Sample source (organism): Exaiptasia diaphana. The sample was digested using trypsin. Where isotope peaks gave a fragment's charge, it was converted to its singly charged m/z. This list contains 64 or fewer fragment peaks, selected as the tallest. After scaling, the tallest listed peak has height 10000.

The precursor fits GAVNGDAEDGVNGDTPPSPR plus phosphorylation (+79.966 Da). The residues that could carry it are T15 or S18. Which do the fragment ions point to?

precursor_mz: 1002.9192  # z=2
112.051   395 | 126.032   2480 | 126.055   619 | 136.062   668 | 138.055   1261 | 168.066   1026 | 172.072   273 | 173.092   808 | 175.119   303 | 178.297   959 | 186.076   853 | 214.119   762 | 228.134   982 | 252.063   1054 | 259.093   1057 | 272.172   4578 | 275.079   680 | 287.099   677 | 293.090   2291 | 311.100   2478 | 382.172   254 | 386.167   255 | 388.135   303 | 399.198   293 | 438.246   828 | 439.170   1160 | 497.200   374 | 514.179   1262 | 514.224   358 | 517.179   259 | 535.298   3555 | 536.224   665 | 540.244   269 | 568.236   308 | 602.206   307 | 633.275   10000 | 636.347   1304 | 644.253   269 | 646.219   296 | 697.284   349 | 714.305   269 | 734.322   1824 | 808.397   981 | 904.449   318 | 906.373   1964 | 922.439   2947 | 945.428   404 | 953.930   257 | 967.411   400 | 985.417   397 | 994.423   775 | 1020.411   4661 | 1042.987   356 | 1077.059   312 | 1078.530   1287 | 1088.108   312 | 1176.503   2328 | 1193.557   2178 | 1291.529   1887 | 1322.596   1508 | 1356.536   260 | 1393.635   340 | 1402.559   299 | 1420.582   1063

The ion evidence from y3 at 439.170, y4 at 536.224 and y5 at 633.275 matches a modified S18 and not a modification on T15. The location is S18: GAVNGDAEDGVNGDTPPS[Phospho]PR.

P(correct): 99%
Fragment annotation:
y5: 633.275
y9: 1020.411
y2: 272.172
y5-H3PO4: 535.298
y9-H3PO4: 922.439
y11: 1176.503
y12-H3PO4: 1193.557
y8: 906.373
y12: 1291.529
y6: 734.322
y13-H3PO4: 1322.596
y6-H3PO4: 636.347
y11-H3PO4: 1078.530
y3: 439.170
y13: 1420.582
b3: 228.134
y8-H3PO4: 808.397
y4-H3PO4: 438.246
int(VN): 214.119
int(NGD): 287.099
y4: 536.224
b11-H2O: 967.411
b11: 985.417
b6-NH3: 497.200
b6: 514.224
b8-NH3: 697.284
y14-H3PO4: 1393.635
b7-NH3: 568.236
y1: 175.119
y13-H2O: 1402.559
b5: 399.198
int(NG): 172.072
b8: 714.305
precursor-H3PO4++: 953.930
int(VNGD): 386.167
b5-NH3: 382.172